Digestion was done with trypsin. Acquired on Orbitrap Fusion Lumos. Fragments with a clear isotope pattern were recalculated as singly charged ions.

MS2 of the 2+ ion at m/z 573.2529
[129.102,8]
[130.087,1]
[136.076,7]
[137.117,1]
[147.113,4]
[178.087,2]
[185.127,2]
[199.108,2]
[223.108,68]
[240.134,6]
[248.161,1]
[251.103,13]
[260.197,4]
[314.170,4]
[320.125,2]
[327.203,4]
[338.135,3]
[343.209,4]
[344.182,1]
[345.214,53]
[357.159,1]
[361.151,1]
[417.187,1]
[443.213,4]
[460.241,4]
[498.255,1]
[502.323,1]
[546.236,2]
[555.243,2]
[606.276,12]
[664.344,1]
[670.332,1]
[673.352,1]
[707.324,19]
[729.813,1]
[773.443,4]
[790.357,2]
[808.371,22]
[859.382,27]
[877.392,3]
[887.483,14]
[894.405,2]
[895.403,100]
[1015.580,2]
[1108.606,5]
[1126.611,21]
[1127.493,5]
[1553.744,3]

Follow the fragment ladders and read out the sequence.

Precursor (2+) at m/z 573.2529: neutral mass 1144.491 Da.

y series, C-terminal end first, starting from the mass of water plus a proton (19.018):
y1 185.127: +166.109 = R(+10.01)
y2 314.170: +129.043 = E
y3 443.213: +129.043 = E
y4 606.276: +163.063 = Y
y5 707.324: +101.048 = T
y6 808.371: +101.047 = T
y7 895.403: +87.032 = S
Last y ion to whole peptide (MH+): 250.10 = a gap consistent with C + F, or S + Y

Beginning at a proton (1.007), read the b ions from the N-terminus:
b2 251.103: +250.096 = a gap consistent with C + F, or S + Y
b3 338.135: +87.032 = S

What the steps support is [250.096]STTYEER(+10); they leave the rest open.

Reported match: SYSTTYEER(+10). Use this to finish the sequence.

250.096 = SY (calculated 250.095)
The peptide's calculated mass is 1144.491 Da.

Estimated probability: 0.99
Ions assigned: {"y1": 185.127, "y2": 314.170, "y3": 443.213, "y4": 606.276, "y5": 707.324, "y6": 808.371, "y7": 895.403, "b2": 251.103, "b3": 338.135, "y6-H2O": 790.357, "y7-H2O": 877.392, "b3-H2O": 320.125, "a2": 223.108, "imm(Y)": 136.076}